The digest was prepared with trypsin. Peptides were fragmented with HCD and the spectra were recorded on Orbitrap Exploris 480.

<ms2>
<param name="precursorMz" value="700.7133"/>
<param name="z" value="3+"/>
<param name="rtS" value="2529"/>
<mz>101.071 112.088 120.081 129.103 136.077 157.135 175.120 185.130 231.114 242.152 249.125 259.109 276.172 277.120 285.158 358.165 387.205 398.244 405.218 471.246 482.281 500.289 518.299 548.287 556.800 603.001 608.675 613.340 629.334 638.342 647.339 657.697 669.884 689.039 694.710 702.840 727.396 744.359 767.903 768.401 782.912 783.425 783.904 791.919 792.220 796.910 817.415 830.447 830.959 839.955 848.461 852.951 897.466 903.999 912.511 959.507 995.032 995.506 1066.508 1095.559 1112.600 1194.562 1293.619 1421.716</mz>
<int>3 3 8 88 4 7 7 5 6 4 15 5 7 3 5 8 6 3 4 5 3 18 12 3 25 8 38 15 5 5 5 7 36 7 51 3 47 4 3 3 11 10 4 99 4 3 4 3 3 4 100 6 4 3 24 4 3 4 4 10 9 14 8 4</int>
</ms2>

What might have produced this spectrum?
EFKLEDILPTYLSYGRR (prob. 0.99)

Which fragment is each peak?
848.461 is y_14++ | 791.919 is y_13++ | 694.710 is precursor-H2O+++ | 727.396 is y_12++ | 608.675 is y_15+++ | 669.884 is y_11++ | 556.800 is y_9++ | 912.511 is y_15++ | 500.289 is b_4-H2O+ | 249.125 is a_2+ | 613.340 is y_10++ | 518.299 is b_4+ | 782.912 is y_13-H2O++ | 1095.559 is y_9-NH3+ | 1112.600 is y_9+ | 120.081 is Imm-F | 358.165 is internal LED | 175.120 is y_1+ | 657.697 is y_16+++ | 276.172 is internal FK | 387.205 is b_3-H2O+ | 629.334 is b_5-H2O+ | 259.109 is b_2-H2O+ | 471.246 is internal LEDI | 638.342 is y_5+ | 647.339 is b_5+ | 136.077 is Imm-Y | 405.218 is b_3+ | 744.359 is b_6-H2O+ | 839.955 is y_14-NH3++ | 897.466 is y_7-NH3+ | 903.999 is y_15-NH3++ | 548.287 is y_9-NH3++ | 112.088 is Imm-R-NH3 | 277.120 is b_2+